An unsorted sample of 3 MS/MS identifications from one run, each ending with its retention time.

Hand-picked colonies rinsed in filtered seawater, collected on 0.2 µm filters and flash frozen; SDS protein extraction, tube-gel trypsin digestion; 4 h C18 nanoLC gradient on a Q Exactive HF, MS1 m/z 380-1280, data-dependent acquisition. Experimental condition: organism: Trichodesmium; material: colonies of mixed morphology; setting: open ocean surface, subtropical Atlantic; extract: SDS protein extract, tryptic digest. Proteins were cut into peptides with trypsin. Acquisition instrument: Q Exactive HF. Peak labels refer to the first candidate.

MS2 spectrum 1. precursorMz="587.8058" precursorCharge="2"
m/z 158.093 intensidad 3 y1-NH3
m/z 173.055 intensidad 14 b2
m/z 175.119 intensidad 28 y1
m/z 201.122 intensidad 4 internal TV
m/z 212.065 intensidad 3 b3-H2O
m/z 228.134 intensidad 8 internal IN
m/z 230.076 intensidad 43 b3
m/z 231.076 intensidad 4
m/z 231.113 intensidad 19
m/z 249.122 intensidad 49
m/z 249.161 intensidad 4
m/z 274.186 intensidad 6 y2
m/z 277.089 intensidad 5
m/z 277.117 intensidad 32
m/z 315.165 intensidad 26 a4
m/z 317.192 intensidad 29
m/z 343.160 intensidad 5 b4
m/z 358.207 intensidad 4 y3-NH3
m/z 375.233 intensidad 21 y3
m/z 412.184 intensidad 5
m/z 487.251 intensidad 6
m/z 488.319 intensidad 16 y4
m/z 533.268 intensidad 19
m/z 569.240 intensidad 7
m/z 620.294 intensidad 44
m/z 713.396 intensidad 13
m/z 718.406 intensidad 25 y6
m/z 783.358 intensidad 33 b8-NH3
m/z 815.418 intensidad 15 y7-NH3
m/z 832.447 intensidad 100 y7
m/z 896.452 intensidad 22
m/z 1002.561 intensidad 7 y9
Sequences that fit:
1. N[Deamidated]GGINETITVR (confidence 98%)
Elution time: 92.4 minutes

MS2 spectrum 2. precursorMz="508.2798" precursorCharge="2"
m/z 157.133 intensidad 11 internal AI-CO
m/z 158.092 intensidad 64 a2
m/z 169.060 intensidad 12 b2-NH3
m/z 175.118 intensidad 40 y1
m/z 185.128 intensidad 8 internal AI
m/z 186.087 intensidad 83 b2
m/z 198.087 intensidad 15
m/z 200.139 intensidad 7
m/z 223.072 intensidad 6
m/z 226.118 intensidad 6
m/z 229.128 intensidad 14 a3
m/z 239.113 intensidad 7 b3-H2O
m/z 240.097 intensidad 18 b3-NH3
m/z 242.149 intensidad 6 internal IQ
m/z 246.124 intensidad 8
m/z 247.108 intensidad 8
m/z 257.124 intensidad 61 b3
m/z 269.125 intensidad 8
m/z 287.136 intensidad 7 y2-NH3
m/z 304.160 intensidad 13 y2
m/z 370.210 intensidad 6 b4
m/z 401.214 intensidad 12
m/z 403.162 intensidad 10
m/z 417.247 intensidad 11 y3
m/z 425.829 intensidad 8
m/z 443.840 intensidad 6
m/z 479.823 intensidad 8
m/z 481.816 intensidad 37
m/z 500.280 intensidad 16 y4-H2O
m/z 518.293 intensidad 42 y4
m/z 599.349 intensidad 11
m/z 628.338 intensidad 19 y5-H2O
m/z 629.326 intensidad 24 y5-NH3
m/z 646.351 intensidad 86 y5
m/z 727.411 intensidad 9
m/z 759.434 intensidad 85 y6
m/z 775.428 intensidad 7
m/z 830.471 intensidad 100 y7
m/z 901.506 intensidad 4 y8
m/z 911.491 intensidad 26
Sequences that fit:
1. NAAIQTIER (confidence 99%)
Elution time: 61.7 minutes

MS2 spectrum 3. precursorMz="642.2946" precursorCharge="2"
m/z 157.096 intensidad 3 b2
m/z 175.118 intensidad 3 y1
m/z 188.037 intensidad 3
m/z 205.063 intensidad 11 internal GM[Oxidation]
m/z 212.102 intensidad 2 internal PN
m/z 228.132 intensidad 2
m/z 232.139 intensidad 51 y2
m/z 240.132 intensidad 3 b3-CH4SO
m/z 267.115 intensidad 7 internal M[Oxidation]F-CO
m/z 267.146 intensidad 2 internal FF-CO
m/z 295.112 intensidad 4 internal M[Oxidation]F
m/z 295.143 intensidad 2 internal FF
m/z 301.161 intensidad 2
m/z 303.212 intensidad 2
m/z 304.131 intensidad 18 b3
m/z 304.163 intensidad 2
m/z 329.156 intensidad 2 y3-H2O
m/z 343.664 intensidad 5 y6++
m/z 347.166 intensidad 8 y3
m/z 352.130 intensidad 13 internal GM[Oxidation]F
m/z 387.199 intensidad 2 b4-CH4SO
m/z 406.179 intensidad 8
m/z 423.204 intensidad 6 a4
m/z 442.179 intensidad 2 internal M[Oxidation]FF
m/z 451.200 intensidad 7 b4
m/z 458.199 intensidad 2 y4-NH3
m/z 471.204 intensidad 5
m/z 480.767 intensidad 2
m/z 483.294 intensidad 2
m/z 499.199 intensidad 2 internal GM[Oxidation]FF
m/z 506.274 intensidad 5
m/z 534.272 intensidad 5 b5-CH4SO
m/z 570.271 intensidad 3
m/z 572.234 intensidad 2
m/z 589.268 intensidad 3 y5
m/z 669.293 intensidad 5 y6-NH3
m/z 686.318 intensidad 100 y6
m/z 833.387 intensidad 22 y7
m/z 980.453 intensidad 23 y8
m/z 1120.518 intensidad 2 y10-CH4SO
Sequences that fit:
1. VGM[Oxidation]FFPNQN[Deamidated]GR (confidence 99%)
Elution time: 94.8 minutes